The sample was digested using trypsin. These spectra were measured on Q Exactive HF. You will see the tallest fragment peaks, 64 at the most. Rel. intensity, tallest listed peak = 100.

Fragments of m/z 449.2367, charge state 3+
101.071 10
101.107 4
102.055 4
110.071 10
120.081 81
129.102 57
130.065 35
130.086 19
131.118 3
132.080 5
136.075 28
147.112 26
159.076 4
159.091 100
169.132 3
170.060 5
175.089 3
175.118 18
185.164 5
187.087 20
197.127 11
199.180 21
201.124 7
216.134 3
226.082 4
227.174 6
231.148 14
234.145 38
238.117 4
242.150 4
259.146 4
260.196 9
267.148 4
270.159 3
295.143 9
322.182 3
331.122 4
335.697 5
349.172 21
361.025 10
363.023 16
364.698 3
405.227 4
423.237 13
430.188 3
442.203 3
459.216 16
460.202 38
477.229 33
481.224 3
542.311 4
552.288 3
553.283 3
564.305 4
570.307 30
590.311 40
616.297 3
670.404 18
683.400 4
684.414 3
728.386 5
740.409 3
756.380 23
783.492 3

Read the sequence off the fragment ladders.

The precursor sits at m/z 449.2367 with charge 3+, so the neutral mass is 1344.688 Da.

Reading from the C-terminal end, the y series starts at water plus a proton (19.018):
y1 147.112: +128.094 = K
y2 234.145: +87.033 = S
y3 349.172: +115.027 = D
y4 477.229: +128.057 = Q
y5 590.311: +113.082 = L/I
Step from the final y ion to the whole peptide (MH+): 755.38 = a gap of unknown composition

b ladder from the N-terminus, baseline proton = 1.007:
b 423.237: +422.230 = a gap of unknown composition
b 570.307: +147.070 = F
b 756.380: +186.073 = W

Result: [gap 422.230]FWLQDSK, incomplete where a mass is shown. L stands for leucine or isoleucine, which have the same mass.

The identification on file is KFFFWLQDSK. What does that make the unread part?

422.230 = KFF (calculated 422.232)
Peptide mass: 1344.687 Da (calculated).

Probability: 0.99
Fragment assignments: Q immonium at 101.071 | a1 at 101.107 | F immonium at 120.081 | y1-H2O at 129.102 | y1-NH3 at 130.086 | y1 at 147.112 | W immonium at 159.091 | y3++ at 175.089 | y2-H2O at 216.134 | y2 at 234.145 | internal LQ at 242.150 | b2-NH3 at 259.146 | internal FF-CO at 267.148 | internal FF at 295.143 | internal QDS at 331.122 | y3 at 349.172 | b3-H2O at 405.227 | b3 at 423.237 | y4-H2O at 459.216 | y4-NH3 at 460.202 | y4 at 477.229 | internal FFW at 481.224 | a4 at 542.311 | b4-H2O at 552.288 | b4-NH3 at 553.283 | b4 at 570.307 | y5 at 590.311 | a5 at 728.386 | b5 at 756.380